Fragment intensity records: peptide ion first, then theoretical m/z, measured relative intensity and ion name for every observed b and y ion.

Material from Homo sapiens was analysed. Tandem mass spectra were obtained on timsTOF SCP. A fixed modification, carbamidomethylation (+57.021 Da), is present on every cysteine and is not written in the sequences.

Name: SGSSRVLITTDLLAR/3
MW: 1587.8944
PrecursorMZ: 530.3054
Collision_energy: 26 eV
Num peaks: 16
246.156 62 y2
344.193 9 b7++
359.240 41 y3
395.227 59 y7++
400.735 98 b8++
472.324 41 y4
475.226 78 b5
574.294 59 b6
587.351 100 y5
687.378 29 b7
688.399 52 y6
722.928 38 y13++
751.438 50 y14++
789.446 44 y7
800.462 98 b8
1117.585 62 b11

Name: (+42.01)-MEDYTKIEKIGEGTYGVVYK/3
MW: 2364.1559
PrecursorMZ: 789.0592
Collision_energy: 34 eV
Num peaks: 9
310.176 66 y2
409.245 57 y3
418.128 74 b3
581.191 79 b4
721.880 52 y13++
778.422 48 y14++
842.469 100 y15++
886.467 12 y8
1052.460 14 b8

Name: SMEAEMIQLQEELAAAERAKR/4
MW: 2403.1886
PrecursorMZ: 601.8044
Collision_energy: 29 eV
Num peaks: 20
219.080 27 b2
348.122 62 b3
401.238 68 y7++
419.159 30 b4
436.757 88 y8++
493.299 78 y9++
530.352 68 y4
548.202 100 b5
557.820 75 y10++
622.341 43 y11++
679.243 42 b6
686.371 91 y12++
730.432 56 y6
742.913 81 y13++
792.327 37 b7
801.469 30 y7
806.942 56 y14++
863.484 69 y15++
872.506 35 y8
920.385 35 b8

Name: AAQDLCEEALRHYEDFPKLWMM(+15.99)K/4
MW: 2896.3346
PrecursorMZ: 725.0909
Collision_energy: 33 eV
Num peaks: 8
271.140 64 b3
294.148 76 y2
386.167 44 b4
425.189 59 y3
475.254 53 y7++
611.268 40 y4
724.352 100 y5
852.447 32 y6

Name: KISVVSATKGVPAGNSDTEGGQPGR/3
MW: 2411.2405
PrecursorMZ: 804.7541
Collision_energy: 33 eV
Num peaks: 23
329.193 61 y3
329.218 43 b3
428.287 45 b4
527.355 37 b5
535.832 40 b11++
571.295 64 y6
584.358 50 b12++
671.803 76 y14++
685.424 39 b7
700.337 50 y7
705.409 42 b15++
786.472 30 b8
801.385 23 y8
806.439 66 b17++
813.895 100 y17++
916.412 15 y9
943.454 50 y20++
992.988 47 y21++
1042.522 49 y22++
1042.535 50 b22++
1070.657 16 b11
1142.580 26 y24++
1342.598 13 y14

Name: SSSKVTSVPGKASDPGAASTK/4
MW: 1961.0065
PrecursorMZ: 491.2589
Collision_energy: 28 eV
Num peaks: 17
248.160 86 y2
316.174 75 y7++
335.193 100 y3
406.230 36 y4
417.204 64 y9++
477.267 36 y5
489.267 70 b5
534.288 44 y6
545.280 80 y12++
593.807 55 y13++
631.341 64 y7
643.341 72 y14++
677.346 23 b7
737.381 43 y16++
743.381 55 b16++
833.400 36 y9
904.437 36 y10

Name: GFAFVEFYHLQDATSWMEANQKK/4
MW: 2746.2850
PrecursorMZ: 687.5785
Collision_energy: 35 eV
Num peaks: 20
276.134 39 b3
403.266 41 y3
423.203 69 b4
424.718 86 y7++
517.309 53 y4
517.758 74 y8++
588.346 65 y5
606.298 74 b10++
611.798 41 y10++
647.316 41 y11++
670.327 9 b11++
717.389 25 y6
768.859 48 y13++
798.382 100 b7
848.429 42 y7
893.931 8 y15++
975.462 32 y16++
1034.509 27 y8
1113.518 49 y18++
1121.541 17 y9

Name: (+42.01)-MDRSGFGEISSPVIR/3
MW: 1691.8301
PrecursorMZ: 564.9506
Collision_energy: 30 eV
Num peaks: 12
387.271 73 y3
397.169 74 b7++
484.324 69 y4
571.356 62 y5
589.240 20 b5
658.388 100 y6
736.308 58 b6
760.397 55 y14++
771.472 49 y7
793.330 9 b7
922.372 11 b8
1035.456 61 b9